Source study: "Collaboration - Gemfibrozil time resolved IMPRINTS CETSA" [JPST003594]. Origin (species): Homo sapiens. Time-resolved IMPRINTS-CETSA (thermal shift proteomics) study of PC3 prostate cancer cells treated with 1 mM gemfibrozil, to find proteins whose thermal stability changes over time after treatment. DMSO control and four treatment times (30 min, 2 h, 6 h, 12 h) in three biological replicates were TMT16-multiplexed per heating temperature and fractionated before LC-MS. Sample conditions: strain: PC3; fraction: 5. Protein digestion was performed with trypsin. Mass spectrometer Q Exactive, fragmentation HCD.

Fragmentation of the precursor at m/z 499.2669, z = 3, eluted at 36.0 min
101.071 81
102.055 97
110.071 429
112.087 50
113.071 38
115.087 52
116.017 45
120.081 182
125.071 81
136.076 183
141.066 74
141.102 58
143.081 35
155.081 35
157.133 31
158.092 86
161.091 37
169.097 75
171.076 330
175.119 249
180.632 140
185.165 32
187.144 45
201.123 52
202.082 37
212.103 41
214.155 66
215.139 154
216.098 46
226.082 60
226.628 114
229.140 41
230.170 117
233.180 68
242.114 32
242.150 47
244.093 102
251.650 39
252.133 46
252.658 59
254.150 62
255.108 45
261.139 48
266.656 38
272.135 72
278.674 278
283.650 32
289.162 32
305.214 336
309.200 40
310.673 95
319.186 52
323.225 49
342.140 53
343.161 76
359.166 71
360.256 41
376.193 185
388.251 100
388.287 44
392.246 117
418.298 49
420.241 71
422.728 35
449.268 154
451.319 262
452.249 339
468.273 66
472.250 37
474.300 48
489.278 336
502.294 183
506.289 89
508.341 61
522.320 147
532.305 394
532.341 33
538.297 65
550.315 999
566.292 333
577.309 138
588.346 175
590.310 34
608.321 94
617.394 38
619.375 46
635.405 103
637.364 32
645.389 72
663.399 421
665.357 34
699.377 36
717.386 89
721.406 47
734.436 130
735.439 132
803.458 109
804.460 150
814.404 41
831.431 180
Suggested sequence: [TMTpro]-M[Oxidation]NVNEVISNR 99%
Modifications: a TMTpro tag on the N-terminus and oxidation on M1
Bond coverage: 9 of 9
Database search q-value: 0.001
Taxon: Homo sapiens
Specificity: one end was not made by the enzyme
Residues whose order the peaks leave open: none
Assigned peaks:
ion	m/z
Imm-E	102.055
Imm-R-NH3	112.087
y(1)-NH3	158.092
y(1)	175.119
y(2)-NH3	272.135
y(2)	289.162
tag ion	305.214
int VNE	343.161
y(3)-NH3	359.166
y(3)	376.193
b(1)	452.249
y(4)-NH3	472.250
y(4)	489.278
b(2)-CH4SO	502.294
a(2)	538.297
b(2)	566.292
y(5)	588.346
a(3)	637.364
b(3)	665.357
y(6)-H2O	699.377
y(6)	717.386
y(7)-NH3	814.404
y(7)	831.431